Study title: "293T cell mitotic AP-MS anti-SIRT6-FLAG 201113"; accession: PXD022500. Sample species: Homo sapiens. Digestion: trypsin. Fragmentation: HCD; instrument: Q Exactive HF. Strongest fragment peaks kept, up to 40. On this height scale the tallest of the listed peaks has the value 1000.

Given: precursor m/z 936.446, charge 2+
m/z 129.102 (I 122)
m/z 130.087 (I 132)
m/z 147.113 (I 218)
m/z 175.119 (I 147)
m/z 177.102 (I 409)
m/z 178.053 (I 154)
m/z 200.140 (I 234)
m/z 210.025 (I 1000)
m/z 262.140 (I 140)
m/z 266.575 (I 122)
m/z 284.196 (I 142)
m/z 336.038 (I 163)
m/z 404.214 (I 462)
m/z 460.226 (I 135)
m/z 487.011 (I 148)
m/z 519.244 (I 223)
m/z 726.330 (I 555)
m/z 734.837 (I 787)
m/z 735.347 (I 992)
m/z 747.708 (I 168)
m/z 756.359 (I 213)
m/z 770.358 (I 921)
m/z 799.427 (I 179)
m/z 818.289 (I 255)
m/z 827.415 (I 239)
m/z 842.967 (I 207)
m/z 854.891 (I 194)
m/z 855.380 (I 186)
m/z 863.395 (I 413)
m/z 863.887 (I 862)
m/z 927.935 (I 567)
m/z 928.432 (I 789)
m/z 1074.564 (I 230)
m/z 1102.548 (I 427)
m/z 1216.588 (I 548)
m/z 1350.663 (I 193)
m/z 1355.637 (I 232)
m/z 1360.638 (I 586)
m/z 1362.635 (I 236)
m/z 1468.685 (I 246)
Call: RGFGFVYFQNHDAADK
Estimated confidence: 0.99
Also possible: nothing close
Modifications: none
Cleavages seen: 8 of 15
Taxon: Homo sapiens
Explained peaks: {"y1": 147.113, "y2": 262.140, "y4": 404.214, "y5": 519.244, "y7": 770.358, "y13^2": 756.359, "b7": 827.415, "b9": 1102.548, "b10": 1216.588, "b12": 1468.685, "b12^2": 734.837, "b15^2": 863.395, "y1-H2O": 129.102, "y1-NH3": 130.087, "b12-NH3^2": 726.330, "b15-NH3^2": 854.891, "a7": 799.427, "prec-NH3^2": 927.935, "prec-NH3^2 isotope": 928.432}